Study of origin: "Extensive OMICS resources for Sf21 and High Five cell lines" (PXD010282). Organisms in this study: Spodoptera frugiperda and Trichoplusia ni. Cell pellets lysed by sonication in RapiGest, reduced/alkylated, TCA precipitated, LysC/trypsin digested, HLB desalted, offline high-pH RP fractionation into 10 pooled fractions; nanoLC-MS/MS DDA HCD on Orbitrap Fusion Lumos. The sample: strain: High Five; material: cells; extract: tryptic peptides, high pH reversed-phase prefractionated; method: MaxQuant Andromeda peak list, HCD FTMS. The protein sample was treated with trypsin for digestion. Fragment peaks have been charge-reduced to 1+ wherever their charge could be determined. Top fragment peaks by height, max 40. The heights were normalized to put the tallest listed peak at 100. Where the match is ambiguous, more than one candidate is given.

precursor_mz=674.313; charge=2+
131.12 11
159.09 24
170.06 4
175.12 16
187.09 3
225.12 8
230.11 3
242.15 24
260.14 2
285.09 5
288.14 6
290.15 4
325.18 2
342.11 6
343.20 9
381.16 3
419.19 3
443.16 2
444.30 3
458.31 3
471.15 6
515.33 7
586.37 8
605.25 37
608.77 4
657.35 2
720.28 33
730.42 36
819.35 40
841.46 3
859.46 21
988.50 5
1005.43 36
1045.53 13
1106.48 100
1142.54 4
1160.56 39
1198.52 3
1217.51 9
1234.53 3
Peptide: IQTWVDGEEDR
Confidence: confident, 99%
Molecular formula: C57H86N16O22 | Theoretical neutral mass: 1346.6103 Da | Intensity explained: 65% | From protein: Hemolin (LOC113502124, A0A7E5WF33) | Observed mass: 1346.611 Da | Residues the ladder does not order: G7-E8
Interpreted peaks: {"Imm-W": 159.09, "y1+": 175.12, "b2-NH3+": 225.12, "internal-QT": 230.11, "b2+": 242.15, "y2+": 290.15, "b3-H2O+": 325.18, "b3+": 343.20, "y3+": 419.19, "y5+": 605.25, "y10-H2O++": 608.77, "y6+": 720.28, "y7+": 819.35, "y8+": 1005.43, "y9+": 1106.48, "y10-NH3+": 1217.51, "y10+": 1234.53}